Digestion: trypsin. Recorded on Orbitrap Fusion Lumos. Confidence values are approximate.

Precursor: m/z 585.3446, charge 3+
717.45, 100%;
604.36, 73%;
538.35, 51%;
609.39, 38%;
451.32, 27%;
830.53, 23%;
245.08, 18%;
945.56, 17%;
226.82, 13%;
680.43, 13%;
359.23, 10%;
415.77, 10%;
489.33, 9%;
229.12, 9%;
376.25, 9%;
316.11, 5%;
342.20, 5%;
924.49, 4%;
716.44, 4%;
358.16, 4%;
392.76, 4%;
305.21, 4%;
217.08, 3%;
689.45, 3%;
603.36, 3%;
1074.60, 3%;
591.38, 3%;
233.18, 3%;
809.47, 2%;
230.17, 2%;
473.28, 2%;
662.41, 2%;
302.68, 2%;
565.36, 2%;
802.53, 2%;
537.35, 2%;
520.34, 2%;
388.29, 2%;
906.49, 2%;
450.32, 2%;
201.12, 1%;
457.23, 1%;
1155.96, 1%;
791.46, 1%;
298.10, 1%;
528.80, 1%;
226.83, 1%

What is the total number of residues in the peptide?
11 residues long.

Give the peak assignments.
ion	m/z
y1	451.32
y2	538.35
y3	609.39
y4	680.43
y5	809.47
y6	924.49
b1	376.25
b2	489.33
b3	604.36
b4	717.45
b5	830.53
b6	945.56
b7	1074.60
y2-H2O	520.34
y3-H2O	591.38
y4-H2O	662.41
y5-H2O	791.46
y6-H2O	906.49
a4	689.45
a5	802.53
int ID-CO	201.12
int DE-CO	217.08
int ID	229.12
int DE	245.08
int DEA-H2O	298.10
int DEA	316.11
int IDL	342.20
int IDE	358.16
int DLID	457.23
intact tag	305.21

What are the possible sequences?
{"[TMTpro]-AIDLIDEAASK[TMTpro]": "firm"}

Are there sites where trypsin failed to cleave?
Count: 0.

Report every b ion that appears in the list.
b1, b2, b3, b4, b5, b6 and b7.

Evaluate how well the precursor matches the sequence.
Referenced to the computed m/z of 585.3446, the error is +0.1 ppm.